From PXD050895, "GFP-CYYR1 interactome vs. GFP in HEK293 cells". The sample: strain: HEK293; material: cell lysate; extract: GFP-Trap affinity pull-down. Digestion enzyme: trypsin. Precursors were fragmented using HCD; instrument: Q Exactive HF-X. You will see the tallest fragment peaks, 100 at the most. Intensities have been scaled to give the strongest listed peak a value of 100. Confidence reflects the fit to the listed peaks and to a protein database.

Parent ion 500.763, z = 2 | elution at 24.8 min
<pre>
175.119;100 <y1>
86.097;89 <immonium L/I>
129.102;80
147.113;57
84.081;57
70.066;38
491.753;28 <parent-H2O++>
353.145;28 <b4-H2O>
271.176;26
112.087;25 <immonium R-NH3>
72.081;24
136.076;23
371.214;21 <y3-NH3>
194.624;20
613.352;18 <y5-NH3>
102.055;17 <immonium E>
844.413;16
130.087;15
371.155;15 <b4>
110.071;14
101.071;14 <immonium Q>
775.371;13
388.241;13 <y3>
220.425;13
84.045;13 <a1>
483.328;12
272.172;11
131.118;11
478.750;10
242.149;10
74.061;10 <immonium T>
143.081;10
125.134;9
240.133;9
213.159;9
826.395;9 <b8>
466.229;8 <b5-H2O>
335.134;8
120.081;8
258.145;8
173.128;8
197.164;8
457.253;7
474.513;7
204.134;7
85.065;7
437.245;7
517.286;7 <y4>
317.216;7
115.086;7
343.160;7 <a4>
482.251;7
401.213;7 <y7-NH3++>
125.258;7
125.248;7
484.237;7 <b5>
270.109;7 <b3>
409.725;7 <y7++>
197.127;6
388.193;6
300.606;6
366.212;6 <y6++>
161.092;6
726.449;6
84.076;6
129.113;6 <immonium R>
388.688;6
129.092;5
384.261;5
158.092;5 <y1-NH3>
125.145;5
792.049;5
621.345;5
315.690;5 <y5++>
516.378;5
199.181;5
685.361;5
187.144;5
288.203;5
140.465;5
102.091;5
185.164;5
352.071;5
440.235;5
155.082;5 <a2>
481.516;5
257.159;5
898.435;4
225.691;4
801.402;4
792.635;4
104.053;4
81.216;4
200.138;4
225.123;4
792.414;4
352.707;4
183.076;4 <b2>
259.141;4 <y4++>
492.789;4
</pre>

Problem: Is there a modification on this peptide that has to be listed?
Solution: Yep: cyclisation to pyroglutamate on the N-terminus.

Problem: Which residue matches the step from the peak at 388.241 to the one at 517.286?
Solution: The gap amounts to 129.045; the matching residue is glutamate (E) at residue mass 129.043.

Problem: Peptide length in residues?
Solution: Residue count: 9.

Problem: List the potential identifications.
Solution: {"(pyro)-QASTLEGRR": 0.98}

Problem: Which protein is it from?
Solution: Exosome complex exonuclease RRP44 (DIS3, Q9Y2L1), residues 389 to 397.

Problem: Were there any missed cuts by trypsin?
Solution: Total missed: 1 (after R8).

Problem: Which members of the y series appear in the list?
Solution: y1, y3, y4, y5, y6 and y7.